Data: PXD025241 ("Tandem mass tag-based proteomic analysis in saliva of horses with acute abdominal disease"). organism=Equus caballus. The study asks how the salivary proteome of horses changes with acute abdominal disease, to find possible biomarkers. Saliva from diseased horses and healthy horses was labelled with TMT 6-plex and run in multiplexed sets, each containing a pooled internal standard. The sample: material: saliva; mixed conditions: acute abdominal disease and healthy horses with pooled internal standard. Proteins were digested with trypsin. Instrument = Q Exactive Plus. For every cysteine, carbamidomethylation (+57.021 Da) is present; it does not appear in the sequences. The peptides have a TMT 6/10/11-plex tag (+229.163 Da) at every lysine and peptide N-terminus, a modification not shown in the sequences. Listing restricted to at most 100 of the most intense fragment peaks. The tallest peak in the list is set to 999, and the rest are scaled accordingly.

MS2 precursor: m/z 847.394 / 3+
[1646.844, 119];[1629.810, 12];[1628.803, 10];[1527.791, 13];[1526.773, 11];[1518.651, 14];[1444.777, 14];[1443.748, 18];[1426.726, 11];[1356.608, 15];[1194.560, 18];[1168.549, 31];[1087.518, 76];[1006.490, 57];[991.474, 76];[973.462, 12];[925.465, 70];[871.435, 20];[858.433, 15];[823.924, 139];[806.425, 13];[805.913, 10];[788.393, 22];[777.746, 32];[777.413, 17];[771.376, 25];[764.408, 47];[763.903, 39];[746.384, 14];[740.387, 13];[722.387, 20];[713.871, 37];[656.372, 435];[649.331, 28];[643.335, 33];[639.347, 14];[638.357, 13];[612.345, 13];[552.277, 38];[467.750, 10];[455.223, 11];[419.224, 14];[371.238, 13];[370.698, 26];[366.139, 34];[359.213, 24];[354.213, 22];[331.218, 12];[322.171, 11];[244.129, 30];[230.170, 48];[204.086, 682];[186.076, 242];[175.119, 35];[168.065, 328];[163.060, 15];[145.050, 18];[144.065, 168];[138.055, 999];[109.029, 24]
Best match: EN(HexNAc3Hex3)ISDPTSPVR isolated at M+1 [fairly confident, 90%]
Modifications: an N-glycan of composition HexNAc3Hex3 on N2
Formula: C100[13C]4H172N19[15N]O52
Monoisotopic mass: 2538.1534 Da
Matched intensity: 84%
Cleavages seen: 5 of 10
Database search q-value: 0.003
Ions assigned: 138.055 [HexNAc fragment oxonium] | 204.086 [HexNAc oxonium] | 656.372 [y6] | 168.065 [HexNAc-2H2O oxonium] | 186.076 [HexNAc-H2O oxonium] | 144.065 [HexNAc fragment oxonium] | 823.924 [Y1++] | 1646.844 [Y1] | 1087.518 [Y4++] | 925.465 [Y2++] | 1006.490 [Y3++] | 230.170 [tag ion] | 175.119 [y1] | 366.139 [HexHexNAc oxonium] | 1168.549 [Y5++] | 771.376 [b5-NH3] | 359.213 [b1] | 354.213 [y3-NH3] | 788.393 [b5] | 722.387 [Y0++] | 1443.748 [Y0] | 858.433 [y8] | 639.347 [y6-NH3] | 371.238 [y3] | 638.357 [y6-H2O] | 331.218 [a1]